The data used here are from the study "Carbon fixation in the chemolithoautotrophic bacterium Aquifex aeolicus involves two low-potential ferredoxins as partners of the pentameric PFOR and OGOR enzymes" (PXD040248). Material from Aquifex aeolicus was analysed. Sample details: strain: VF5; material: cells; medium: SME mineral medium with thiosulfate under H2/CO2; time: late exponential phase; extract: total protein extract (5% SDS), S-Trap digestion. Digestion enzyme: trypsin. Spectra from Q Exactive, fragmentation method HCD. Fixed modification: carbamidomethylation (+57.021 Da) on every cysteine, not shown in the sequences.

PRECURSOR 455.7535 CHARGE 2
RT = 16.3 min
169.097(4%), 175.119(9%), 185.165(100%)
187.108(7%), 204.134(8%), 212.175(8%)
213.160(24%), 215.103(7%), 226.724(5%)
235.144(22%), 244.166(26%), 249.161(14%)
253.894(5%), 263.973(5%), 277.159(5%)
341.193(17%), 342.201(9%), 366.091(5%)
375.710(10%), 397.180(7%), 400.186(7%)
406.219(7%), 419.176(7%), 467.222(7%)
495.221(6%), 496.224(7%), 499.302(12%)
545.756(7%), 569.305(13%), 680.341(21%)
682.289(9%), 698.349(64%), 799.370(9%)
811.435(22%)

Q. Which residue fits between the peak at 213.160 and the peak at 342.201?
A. Gap: 129.041 | Match: glutamate (E) | Residue mass: 129.043

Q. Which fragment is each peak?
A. 204.134 [y2], 341.193 [y3], 569.305 [y5], 698.349 [y6], 811.435 [y7], 406.219 [y7²⁺], 213.160 [b2], 342.201 [b3], 187.108 [y2-NH3], 680.341 [y6-H2O], 185.165 [a2], 495.221 [EIDH internal]

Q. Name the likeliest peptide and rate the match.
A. VIEIDHGK (firm)

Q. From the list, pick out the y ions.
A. y2, y3, y5, y6 and y7.

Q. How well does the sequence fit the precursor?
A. The computed m/z is 455.7533; the error is therefore +0.5 ppm.

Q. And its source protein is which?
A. Phosphoglycerate mutase (pgmA, O67797), residues 80 to 87.